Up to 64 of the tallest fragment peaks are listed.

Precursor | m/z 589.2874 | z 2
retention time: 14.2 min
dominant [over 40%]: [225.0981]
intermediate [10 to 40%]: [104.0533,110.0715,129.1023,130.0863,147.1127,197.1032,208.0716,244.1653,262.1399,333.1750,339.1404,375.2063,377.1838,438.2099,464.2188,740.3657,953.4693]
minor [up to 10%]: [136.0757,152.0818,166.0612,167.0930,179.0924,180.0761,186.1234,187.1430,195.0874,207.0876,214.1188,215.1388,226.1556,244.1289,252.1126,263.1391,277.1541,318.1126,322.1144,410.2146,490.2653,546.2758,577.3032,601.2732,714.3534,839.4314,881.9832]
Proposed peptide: SHNVYIMADK (prob. 99%)
PTMs: none
Molecular formula: C51H80N14O16S
Calculated monoisotopic mass: 1176.5597 Da
Error: +0.4 ppm
Source protein: Green fluorescent protein (GFP, P42212)
Protein positions: 147-156
Species: Aequorea victoria
Neutral mass: 1176.560 Da
Specificity: one end was not made by the enzyme
Stretches of unproven order: S1-H2
Matched peaks:
Imm-M	104.0533
Imm-H	110.0715
y1-H2O	129.1023
y1-NH3	130.0863
Imm-Y	136.0757
y1	147.1127
int. NV-CO	186.1234
a2	197.1032
b2-H2O	207.0876
int. NV	214.1188
b2	225.0981
y2-H2O	244.1289
y2	262.1399
int. VY	263.1391
int. YI	277.1541
int. MAD	318.1126
b3-NH3	322.1144
y3	333.1750
b3	339.1404
int. NVY	377.1838
a4	410.2146
b4	438.2099
y4	464.2188
int. NVYI	490.2653
y5	577.3032
b5	601.2732
b6	714.3534
y6	740.3657
y7	839.4314
y8	953.4693

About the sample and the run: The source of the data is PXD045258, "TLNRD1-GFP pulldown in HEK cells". The material is from Homo sapiens. Digest: trypsin. Which instrument and fragmentation? Orbitrap Fusion Lumos and HCD.